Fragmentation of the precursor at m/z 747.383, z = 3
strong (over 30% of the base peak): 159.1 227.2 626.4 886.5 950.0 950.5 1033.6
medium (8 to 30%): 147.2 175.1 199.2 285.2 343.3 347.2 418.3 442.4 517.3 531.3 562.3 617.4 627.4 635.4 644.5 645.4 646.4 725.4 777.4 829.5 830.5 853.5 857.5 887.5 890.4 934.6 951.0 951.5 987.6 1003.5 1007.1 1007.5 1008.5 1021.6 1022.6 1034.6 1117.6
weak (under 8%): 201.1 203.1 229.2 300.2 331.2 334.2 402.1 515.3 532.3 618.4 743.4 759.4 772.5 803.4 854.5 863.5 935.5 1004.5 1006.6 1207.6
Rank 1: LPSHSLPMASWFGGQLIAGDR (99%)
Chemical formula: C101H154N28O28S; Calculated mass: 2239.1208 Da; Matched intensity: 51%; Taxon: Nitrosopumilus maritimus; Stretches of unproven order: L1-L6, P7-M8, G19-D20
Interpreted peaks: {"immonium W": 159.1, "y1": 175.1, "y3": 347.2, "y4": 418.3, "y10++": 517.3, "y5": 531.3, "y5 13C": 532.3, "b6-H2O": 617.4, "y6-H2O": 626.4, "b6": 635.4, "y6": 644.5, "y6 13C": 645.4, "y7": 772.5, "y15++": 803.4, "y8": 829.5, "y8 13C": 830.5, "b8": 863.5, "y9": 886.5, "y9 13C": 887.5, "b9": 934.6, "b9 13C": 935.5, "b10-H2O": 1003.5, "b10-H2O 13C": 1004.5, "y19-H2O++": 1006.6, "b10": 1021.6, "b10 13C": 1022.6, "y10 or b20++": 1033.6, "b11": 1207.6}

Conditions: The sample under study is from Nitrosopumilus maritimus SCM1. Recorded for this sample: strain: SCM1; material: whole cells; medium: trace metal clean medium with 1 mM ammonia. Enzyme: trypsin. Mass spectrometer used: Orbitrap Fusion. Fragments were measured at unit resolution, so match them within 0.5 m/z.